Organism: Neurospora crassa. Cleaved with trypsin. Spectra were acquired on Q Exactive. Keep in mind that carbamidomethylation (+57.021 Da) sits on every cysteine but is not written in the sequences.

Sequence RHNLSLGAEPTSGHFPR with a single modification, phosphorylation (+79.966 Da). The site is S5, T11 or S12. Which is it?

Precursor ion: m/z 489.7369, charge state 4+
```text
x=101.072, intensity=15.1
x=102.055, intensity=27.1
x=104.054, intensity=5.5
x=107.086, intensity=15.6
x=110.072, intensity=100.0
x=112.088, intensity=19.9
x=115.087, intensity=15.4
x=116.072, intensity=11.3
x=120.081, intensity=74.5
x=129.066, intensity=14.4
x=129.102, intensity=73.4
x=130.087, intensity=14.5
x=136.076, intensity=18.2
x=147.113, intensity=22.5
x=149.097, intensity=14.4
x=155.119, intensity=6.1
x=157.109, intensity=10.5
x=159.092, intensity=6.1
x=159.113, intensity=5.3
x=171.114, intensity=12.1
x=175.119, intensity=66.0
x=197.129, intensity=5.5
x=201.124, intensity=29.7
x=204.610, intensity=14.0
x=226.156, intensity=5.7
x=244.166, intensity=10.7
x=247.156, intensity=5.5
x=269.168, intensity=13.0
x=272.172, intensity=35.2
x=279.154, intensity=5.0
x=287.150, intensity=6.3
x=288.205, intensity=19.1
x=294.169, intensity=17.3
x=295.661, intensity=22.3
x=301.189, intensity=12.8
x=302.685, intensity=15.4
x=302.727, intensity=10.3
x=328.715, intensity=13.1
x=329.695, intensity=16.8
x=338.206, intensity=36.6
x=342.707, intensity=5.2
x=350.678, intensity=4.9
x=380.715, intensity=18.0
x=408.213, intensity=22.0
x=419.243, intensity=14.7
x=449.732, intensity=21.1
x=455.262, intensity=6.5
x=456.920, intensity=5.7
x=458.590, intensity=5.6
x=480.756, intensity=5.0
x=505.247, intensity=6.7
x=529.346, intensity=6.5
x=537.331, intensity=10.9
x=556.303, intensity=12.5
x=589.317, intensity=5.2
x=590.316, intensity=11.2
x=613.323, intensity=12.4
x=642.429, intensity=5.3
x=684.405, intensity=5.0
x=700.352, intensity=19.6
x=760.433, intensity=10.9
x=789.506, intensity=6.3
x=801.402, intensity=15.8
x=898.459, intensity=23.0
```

Ion(s) y8^2+ at 449.732, y7 at 801.402 and y8 at 898.459: match for S5, no match for T11. What is seen for y8^2+ at 449.732, y6 at 700.352 and y8 at 898.459 fits S5 and does not fit S12. The position is S5, as in RHNLS(+79.97)LGAEPTSGHFPR.

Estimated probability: 99%
Peak annotations: 110.072 immonium H; 120.081 immonium F; 175.119 y1; 272.172 y2; 102.055 immonium E; 898.459 y8; 295.661 b5-H3PO4^2+; 408.213 b3; 449.732 y8^2+; 112.088 immonium R-NH3; 700.352 y6; 380.715 b7-H3PO4^2+; 294.169 b2; 801.402 y7; 101.072 internal GA-CO; 419.243 y3; 129.066 internal GA; 204.610 b3^2+; 556.303 y4; 613.323 y5; 171.114 internal LG; 590.316 b5-H3PO4; 760.433 b7-H3PO4; 157.109 y1-H2O; 505.247 y9-H2O^2+; 480.756 b9-H3PO4^2+; 350.678 y6^2+